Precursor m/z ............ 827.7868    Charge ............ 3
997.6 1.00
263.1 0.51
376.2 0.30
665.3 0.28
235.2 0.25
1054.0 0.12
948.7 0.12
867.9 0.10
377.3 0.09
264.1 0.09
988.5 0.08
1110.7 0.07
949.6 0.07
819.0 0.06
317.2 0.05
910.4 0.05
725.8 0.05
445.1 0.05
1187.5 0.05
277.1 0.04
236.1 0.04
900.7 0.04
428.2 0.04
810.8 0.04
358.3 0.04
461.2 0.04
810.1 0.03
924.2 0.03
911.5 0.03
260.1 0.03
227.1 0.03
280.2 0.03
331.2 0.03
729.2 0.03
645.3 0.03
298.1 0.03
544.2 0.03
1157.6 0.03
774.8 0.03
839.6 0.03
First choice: VYLLPPYTYVDRNEITVQGLK
Reliability: 0.99
Error: +2.8 ppm
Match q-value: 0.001
Organism: Bacillus subtilis
Observed mass: 2480.339 Da
Interpreted peaks:
* 235.2 = a2
* 260.1 = y2
* 263.1 = b2
* 317.2 = y3
* 376.2 = b3
* 377.3 = b3 isotope
* 428.2 = y4-NH3
* 445.1 = y4
* 544.2 = y5
* 645.3 = y6
* 665.3 = b6-H2O or y17+++
* 948.7 = y16++
* 1054.0 = y18++
* 1157.6 = y10

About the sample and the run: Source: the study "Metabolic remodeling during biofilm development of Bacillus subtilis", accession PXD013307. The material is from Bacillus subtilis subsp. subtilis NCIB 3610 = ATCC 6051 = DSM 10. Experimental condition: strain: NCIB 3610; material: pellicle biofilm cells; time: 32 h. Digestion of the proteins employed trypsin. Fragmentation: HCD. Expect fragment mass errors of up to 0.5 m/z.